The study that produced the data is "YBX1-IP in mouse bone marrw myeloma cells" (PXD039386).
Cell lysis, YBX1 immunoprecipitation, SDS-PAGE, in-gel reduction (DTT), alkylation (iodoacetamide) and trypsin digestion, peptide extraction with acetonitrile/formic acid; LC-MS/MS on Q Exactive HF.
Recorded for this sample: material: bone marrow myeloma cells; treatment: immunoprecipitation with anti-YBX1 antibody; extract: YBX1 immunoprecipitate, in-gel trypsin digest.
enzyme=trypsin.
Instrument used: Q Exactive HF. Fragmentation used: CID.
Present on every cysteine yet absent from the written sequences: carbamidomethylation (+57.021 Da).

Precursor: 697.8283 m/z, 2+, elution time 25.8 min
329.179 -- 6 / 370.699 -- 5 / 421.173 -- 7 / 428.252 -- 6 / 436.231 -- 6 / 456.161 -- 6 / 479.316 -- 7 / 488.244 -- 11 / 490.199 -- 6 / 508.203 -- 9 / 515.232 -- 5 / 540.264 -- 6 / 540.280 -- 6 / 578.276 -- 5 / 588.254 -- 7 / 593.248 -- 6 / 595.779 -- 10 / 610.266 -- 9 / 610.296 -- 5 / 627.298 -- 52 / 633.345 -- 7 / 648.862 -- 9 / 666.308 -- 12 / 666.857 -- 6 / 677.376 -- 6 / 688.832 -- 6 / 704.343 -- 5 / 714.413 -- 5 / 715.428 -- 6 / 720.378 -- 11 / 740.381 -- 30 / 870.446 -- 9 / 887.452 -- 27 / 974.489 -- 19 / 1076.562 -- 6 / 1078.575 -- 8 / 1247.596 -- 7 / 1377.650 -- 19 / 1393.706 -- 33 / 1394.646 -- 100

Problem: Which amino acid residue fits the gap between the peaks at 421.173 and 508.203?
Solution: The peaks are 87.030 apart, matching serine (S) with residue mass 87.032.

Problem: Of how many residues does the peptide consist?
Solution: Residue count: 13.

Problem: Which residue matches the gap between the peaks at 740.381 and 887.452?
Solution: The gap amounts to 147.071; the matching residue is phenylalanine (F) at residue mass 147.068.

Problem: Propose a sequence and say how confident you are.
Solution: FGDTSFLSNHGGR [secure]

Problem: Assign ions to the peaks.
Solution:
* 370.699 = y7^2
* 421.173 = b4
* 490.199 = b5-H2O
* 508.203 = b5
* 540.264 = y5
* 595.779 = y11^2
* 610.266 = y6-NH3
* 627.298 = y6
* 688.832 = prec-H2O^2
* 740.381 = y7
* 887.452 = y8
* 974.489 = y9
* 1247.596 = y12
* 1394.646 = prec